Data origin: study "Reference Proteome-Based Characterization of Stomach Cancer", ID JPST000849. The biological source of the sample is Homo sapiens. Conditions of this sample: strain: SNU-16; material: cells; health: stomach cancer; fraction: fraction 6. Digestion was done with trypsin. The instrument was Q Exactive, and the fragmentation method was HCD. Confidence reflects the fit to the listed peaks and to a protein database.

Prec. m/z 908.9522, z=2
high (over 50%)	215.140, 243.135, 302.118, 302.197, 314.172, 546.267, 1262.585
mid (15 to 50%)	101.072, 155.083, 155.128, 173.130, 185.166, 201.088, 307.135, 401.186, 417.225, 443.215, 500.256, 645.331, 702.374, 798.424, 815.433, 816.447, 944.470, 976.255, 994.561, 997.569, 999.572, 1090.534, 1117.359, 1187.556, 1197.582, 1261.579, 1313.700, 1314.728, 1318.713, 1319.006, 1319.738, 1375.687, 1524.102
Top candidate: LEAELGNM(+15.99)QGLVEDFK(+8.01) - high, 99%
Modified residues: oxidation on M8 and a heavy SILAC label on K16
Mass error: +5.2 ppm
Bonds covered: 10 of 15
Protein: Keratin, type II cytoskeletal 8 (KRT8, P05787)
Location: 161-176
Protein's organism: Homo sapiens
Fragment annotation: 101.072 immonium Q, 155.128 y1, 201.088 int(EA), 215.140 a2, 243.135 b2, 302.197 y2, 314.172 b3, 417.225 y3, 443.215 b4, 546.267 y4, 645.331 y5, 798.424 y7-NH3, 815.433 y7, 1090.534 y9, 1187.556 y10-NH3